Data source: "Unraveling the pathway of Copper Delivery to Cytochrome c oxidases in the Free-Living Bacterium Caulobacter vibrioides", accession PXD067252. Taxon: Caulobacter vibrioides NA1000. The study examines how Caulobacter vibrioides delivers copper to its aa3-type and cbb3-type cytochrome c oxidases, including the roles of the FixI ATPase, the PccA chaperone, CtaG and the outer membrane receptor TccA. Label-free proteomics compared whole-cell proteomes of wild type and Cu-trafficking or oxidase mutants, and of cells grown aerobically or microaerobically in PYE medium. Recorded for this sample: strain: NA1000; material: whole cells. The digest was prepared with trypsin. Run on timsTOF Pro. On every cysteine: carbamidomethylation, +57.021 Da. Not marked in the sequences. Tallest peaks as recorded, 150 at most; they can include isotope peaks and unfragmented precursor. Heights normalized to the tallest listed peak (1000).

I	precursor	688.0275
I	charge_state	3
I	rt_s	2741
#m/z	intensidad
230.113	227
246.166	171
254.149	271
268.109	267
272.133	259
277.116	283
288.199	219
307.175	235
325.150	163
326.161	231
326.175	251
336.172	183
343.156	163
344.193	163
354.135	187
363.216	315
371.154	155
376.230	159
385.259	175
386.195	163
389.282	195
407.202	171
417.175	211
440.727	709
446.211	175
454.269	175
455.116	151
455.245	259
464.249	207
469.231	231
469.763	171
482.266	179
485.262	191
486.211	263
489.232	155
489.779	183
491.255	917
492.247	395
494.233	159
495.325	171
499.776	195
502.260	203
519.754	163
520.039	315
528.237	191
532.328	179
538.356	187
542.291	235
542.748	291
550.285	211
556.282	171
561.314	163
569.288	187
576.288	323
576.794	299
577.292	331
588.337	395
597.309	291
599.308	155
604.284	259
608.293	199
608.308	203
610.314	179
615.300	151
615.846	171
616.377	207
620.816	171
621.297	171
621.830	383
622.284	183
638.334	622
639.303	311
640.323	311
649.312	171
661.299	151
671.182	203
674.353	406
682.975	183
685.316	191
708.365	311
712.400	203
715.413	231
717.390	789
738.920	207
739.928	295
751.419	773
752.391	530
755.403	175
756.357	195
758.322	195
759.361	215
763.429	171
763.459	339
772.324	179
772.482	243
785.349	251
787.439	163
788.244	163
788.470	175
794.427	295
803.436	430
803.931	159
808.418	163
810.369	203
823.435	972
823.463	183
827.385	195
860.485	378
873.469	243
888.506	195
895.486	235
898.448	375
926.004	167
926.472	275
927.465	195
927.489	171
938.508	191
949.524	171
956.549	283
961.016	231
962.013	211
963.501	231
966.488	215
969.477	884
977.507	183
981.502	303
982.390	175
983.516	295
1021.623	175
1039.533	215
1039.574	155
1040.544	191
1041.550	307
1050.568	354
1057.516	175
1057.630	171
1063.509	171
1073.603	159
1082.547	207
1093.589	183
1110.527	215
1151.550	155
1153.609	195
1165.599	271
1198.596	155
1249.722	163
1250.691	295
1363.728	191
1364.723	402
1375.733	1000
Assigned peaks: b8-H2O 2+ 440.727, y4 491.255, b5 569.288, b11-H2O 2+ 576.288, b11-H2O 2+ isotope 576.794, b11-H2O 2+ 2nd isotope 577.292, b12 2+ 620.816, y5-NH3 621.297, y5 638.334, y6 751.419, b7 785.349, b8 898.448, y9-NH3 963.501, b9 969.477, b10 1082.547, y10 1093.589
Sequence: ANVFHDTLALSAALFQTSR
P(correct): 0.90
Elemental formula: C92H144N26O28; Monoisotopic mass: 2061.0643 Da; Mass error: -1.8 ppm; Intensity explained: 17%; Bonds covered: 9 of 18; From protein: TonB-dependent receptor (CCNA_00028, A0A0H3C5S7)